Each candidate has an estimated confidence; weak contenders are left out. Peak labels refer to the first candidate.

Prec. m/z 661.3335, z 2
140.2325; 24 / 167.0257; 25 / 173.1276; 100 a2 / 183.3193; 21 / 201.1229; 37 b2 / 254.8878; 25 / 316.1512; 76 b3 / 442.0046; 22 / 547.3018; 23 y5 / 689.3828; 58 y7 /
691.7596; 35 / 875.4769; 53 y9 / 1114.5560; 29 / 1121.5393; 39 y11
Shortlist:
1. SLDMSVAALAGMR, fairly high
Formula: C54H96N16O18S2
Bonds covered: 5 of 12
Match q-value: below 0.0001
Source protein: Mycocerosate synthase (mas, A0ABD4Q2W2)
Organism: Mycobacterium tuberculosis
Neutral mass: 1320.652 Da

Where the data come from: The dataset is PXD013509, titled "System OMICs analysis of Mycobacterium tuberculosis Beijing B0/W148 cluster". The analysed material came from Mycobacterium tuberculosis. Conditions of this sample: material: cells; medium: Middlebrook 7H9 with OADC; extract: whole-cell lysate, in-gel trypsin digest. Enzymatic digestion was performed using trypsin. The instrument used was Q Exactive.